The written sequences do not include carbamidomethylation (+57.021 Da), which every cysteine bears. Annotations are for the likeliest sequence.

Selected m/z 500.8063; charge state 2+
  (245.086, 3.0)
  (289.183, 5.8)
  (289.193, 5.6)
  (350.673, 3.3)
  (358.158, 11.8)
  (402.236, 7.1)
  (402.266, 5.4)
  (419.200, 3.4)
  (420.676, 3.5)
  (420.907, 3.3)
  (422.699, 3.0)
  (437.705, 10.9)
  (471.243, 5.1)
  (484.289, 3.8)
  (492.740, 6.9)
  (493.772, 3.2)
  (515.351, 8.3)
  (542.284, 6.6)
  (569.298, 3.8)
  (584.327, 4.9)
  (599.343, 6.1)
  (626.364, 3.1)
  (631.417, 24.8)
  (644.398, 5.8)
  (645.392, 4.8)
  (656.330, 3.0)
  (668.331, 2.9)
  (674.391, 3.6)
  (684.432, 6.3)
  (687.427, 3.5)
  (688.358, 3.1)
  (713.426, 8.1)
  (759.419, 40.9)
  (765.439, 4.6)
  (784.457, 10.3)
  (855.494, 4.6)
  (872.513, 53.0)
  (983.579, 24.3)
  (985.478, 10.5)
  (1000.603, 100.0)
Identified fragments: y3+ +AAK = 289.183, y4+ +L = 402.266, y5+ +L = 515.351, y6+ +E = 644.398, y7+ +D = 759.419, y8+ +I = 872.513, b5+ = 599.343, y8-NH3+ = 855.494, b7-H2O+ = 765.439, prec+ = 1000.603, internal IDE = 358.158, internal IDEL = 471.243
Top candidate: KIDELLAAK 99%
Formula: C45H81N11O14
Theoretical neutral mass: 999.5964 Da
Mass error: +1.6 ppm
Matched intensity: 58%
Backbone bonds with an ion: 6 of 8
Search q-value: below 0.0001
Protein match: Ribosome-recycling factor (frr, A5FMF6)
Observed mass: 999.598 Da
Residues whose order the peaks leave open: A7-K9

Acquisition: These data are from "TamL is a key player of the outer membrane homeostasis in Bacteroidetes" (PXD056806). The analysed material came from Flavobacterium johnsoniae. Sample details: medium: CYE medium. Proteins were digested with trypsin. Which instrument? timsTOF Pro.